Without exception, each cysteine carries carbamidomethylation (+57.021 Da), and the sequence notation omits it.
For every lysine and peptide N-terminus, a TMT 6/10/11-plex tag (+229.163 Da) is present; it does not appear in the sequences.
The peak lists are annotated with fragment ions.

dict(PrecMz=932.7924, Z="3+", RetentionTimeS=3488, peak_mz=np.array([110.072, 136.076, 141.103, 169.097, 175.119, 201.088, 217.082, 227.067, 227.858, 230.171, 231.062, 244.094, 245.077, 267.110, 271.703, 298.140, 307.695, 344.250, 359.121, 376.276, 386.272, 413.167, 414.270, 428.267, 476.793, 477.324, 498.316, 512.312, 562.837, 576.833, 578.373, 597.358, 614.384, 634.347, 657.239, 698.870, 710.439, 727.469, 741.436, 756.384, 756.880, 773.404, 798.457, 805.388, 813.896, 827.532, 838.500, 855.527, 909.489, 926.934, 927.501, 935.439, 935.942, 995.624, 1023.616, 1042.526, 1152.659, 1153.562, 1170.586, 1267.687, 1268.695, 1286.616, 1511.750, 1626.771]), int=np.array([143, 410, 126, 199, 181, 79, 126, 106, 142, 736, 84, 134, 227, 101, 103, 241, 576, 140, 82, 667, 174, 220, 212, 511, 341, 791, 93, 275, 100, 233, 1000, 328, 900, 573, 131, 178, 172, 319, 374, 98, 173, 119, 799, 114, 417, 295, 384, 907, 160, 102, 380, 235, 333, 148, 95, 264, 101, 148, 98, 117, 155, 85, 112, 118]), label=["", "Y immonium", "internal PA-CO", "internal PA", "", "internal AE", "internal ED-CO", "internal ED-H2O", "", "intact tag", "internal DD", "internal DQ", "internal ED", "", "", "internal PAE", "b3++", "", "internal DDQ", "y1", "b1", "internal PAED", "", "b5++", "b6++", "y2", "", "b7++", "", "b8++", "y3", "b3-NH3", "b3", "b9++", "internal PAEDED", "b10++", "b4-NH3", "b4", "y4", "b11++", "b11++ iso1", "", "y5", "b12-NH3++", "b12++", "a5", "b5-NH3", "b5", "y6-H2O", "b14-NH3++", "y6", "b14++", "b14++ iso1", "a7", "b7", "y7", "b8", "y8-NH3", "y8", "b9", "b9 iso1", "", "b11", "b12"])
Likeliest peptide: RIDIQPAEDEDDQDEGYTTK
Conf.: very strong, 99%
Could also be: -
Monoisotopic mass: 2795.3503 Da
Precursor mass error: +1.8 ppm
From protein: Brahma-associated protein 111kD (Bap111, Q9BIW6)
Protein positions: 195-214
Species: Drosophila melanogaster
Residues the ladder does not order: I2-D3

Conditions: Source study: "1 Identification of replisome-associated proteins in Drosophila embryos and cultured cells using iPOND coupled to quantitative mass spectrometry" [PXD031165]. The sample material stems from Drosophila melanogaster. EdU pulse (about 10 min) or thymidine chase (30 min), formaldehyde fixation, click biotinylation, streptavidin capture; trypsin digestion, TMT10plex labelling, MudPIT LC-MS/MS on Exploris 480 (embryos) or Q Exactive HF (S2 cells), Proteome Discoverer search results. Conditions of this sample: extract: iPOND streptavidin pull-down of EdU-labelled nascent chromatin; multiplexed conditions: EdU pulse and thymidine chase replicates. The protein sample was treated with trypsin for digestion. Fragmentation by HCD.